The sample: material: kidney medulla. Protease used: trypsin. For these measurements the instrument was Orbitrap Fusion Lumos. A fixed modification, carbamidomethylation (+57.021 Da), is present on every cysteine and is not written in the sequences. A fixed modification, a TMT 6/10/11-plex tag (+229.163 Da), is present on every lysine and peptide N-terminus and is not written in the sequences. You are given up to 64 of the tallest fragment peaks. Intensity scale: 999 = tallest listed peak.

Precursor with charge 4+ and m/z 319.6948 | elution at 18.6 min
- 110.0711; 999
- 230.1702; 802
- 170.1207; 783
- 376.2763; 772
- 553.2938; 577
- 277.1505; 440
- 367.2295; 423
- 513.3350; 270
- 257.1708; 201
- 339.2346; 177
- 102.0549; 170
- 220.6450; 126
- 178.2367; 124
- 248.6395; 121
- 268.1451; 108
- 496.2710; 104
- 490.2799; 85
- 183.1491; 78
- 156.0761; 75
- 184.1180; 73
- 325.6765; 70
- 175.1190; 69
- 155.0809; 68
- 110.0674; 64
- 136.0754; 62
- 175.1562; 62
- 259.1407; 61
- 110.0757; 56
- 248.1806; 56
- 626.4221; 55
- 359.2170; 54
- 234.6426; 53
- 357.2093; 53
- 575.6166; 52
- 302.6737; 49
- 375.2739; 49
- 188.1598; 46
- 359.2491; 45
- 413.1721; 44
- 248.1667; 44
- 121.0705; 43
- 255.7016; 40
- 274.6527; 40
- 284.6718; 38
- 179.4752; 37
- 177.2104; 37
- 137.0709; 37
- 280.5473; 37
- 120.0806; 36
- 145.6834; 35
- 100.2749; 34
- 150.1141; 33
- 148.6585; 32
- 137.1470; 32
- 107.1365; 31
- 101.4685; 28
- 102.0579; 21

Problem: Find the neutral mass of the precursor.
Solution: Computed: 1274.750 Da. Method: (m/z − 1.00728) × 4.

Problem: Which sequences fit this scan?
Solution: HEGPLHK (confident, 99%)

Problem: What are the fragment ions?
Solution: 102.0549 = immonium E, 110.0711 = immonium H, 155.0809 = internal GP, 184.1180 = b1^2, 230.1702 = cleaved tag, 248.6395 = b2^2, 257.1708 = y2^2, 268.1451 = b3-18^2, 277.1505 = b3^2, 325.6765 = b4^2, 339.2346 = a1, 359.2491 = y1-17, 367.2295 = b1, 376.2763 = y1, 496.2710 = b2, 513.3350 = y2, 553.2938 = b3, 626.4221 = y3

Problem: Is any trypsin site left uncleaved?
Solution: The peptide contains none.

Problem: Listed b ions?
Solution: b1, b2, b3 and b4.